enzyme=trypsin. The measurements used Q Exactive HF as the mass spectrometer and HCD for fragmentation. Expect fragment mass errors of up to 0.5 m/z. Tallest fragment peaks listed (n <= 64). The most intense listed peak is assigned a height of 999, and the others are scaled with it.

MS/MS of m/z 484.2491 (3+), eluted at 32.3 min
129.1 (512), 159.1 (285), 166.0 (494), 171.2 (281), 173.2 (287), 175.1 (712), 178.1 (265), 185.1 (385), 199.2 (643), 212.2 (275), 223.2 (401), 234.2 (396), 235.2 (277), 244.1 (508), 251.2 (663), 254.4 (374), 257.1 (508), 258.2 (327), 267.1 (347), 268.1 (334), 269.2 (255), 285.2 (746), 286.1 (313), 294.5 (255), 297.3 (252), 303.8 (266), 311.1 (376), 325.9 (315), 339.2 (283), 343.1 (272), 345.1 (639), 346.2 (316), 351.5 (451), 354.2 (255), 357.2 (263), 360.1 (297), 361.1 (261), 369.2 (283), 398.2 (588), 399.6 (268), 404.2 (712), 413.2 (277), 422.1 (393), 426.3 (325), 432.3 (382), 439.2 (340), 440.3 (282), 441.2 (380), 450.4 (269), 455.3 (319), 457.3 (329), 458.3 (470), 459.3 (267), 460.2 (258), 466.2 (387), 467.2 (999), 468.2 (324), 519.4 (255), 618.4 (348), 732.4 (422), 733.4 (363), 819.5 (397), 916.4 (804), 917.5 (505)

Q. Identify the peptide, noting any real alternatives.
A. LHFHPSNC[Carbamidomethyl]LAVR (high)

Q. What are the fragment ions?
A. 173.2 y3^2, 175.1 y1, 223.2 a2, 251.2 b2, 345.1 y3, 360.1 b6^2, 398.2 b3, 458.3 y4, 618.4 y5, 732.4 y6, 819.5 y7, 916.4 y8, 917.5 y8 iso1

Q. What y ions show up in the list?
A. y1, y3, y4, y5, y6, y7 and y8.

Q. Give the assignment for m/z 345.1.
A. At m/z 345.1: y3, corresponding to the last 3 residues (AVR), charge 1+.